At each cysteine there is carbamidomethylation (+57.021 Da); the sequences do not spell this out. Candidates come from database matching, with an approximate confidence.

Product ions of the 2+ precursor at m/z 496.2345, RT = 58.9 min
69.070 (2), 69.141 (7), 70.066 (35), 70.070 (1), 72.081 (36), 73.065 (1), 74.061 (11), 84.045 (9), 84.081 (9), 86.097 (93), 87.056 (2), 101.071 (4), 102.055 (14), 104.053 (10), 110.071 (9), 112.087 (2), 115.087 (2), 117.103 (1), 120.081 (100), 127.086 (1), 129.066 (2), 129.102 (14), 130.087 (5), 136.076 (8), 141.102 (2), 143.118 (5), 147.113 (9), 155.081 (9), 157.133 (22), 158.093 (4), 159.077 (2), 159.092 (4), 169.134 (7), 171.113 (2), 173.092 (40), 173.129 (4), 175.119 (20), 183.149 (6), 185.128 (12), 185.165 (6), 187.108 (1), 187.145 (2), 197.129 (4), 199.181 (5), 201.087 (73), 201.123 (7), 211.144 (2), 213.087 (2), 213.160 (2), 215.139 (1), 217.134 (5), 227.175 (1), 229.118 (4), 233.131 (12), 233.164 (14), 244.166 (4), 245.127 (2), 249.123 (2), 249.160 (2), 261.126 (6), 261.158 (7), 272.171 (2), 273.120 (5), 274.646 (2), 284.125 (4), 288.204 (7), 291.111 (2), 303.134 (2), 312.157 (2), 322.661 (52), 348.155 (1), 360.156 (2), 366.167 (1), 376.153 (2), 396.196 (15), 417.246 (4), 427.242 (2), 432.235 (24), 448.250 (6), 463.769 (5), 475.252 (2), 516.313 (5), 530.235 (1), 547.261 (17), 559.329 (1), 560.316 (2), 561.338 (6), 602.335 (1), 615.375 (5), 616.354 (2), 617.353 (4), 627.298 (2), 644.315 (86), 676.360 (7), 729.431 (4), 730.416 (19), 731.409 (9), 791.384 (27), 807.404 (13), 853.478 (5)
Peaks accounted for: 70.066 Imm-P, 84.045 Imm-E-H2O, 102.055 Imm-E, 112.087 Imm-R-NH3, 120.081 Imm-F, 158.093 y1-NH3, 159.092 Imm-W, 173.092 a2, 175.119 y1, 201.087 b2, 213.087 internal PD, 217.134 internal FP-CO, 245.127 internal FP, 284.125 internal PDA, 322.661 y5²⁺, 348.155 b3, 360.156 internal FPD, 396.196 y6²⁺, 432.235 y3, 530.235 y4-NH3, 547.261 y4, 644.315 y5, 791.384 y6
Likeliest peptide: AEFPDAWR - 0.98
PTMs: none
Monoisotopic mass: 990.4559 Da
Precursor mass error: -1.5 ppm
Share of listed intensity explained: 51%
Cleavages seen: 5 of 7
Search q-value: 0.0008
Precursor neutral mass: 990.454 Da
Stretches of unproven order: A1-E2, A6-W7

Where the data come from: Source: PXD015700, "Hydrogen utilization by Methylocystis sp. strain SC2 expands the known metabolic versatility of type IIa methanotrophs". The sample material stems from Methylocystis hydrogenophila. The sample: strain: SC2; material: cells. The peptides result from digestion with trypsin. Run on Q Exactive.